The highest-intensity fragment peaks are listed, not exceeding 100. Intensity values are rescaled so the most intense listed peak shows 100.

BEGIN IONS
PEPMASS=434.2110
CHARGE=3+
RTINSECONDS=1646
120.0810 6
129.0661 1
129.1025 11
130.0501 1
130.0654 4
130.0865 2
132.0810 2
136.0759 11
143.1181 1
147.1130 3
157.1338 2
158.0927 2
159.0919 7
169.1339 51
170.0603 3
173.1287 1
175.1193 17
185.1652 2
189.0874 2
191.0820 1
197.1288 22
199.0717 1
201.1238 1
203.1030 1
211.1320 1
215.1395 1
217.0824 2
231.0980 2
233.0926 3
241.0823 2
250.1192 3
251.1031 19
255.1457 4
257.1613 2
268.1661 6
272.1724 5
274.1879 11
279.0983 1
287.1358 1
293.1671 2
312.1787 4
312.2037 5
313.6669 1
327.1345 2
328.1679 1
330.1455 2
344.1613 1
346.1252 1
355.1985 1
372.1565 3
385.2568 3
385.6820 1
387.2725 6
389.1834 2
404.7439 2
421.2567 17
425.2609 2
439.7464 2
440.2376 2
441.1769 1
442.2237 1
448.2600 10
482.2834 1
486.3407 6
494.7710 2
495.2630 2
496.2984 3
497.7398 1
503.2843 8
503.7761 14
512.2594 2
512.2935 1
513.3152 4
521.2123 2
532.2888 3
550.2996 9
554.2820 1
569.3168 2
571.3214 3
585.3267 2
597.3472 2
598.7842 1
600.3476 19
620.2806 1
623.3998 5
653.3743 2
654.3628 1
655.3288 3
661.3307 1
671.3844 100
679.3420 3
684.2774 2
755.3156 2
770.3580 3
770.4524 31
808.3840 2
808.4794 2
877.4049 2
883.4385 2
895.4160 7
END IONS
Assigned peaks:
175.12,y1
274.19,y2
421.26,y3
211.13,y3++
550.30,y4
679.34,y5
808.38,y6
895.42,y7
512.26,y8++
158.09,y1-NH3
257.16,y2-NH3
532.29,y4-H2O
661.33,y5-H2O
877.40,y7-H2O
389.18,b3-NH3
250.12,a2
120.08,imm. F
136.08,imm. Y
Possible identities:
  NYKSEEEFVR [secure]
Molecular formula: C57H85N15O20
Error: +1.3 ppm
Matched intensity: 18%
Cleavages seen: 8 of 9
Organism: Cricetulus griseus
Precursor neutral mass: 1299.611 Da
Order taken from the database: N1-Y2
Probably co-isolated: DYQSGQHVIVR (3+, m/z 434.56): b2 279.10, y3 387.27, y4 486.34, y5 623.40, y7 808.48

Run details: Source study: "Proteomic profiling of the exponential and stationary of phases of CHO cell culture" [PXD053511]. Derived from Cricetulus griseus. Conditions of this sample: strain: CHO-K1GS (non-antibody producing); material: cell pellet; medium: CD FortiCHO with 4 mM L-glutamine; treatment: cycloheximide before harvest; dose: 100 µg/ml for 5 min; time: 96 h (exponential phase). The peptides result from digestion with trypsin. Fragmentation: HCD; instrument: Orbitrap Eclipse.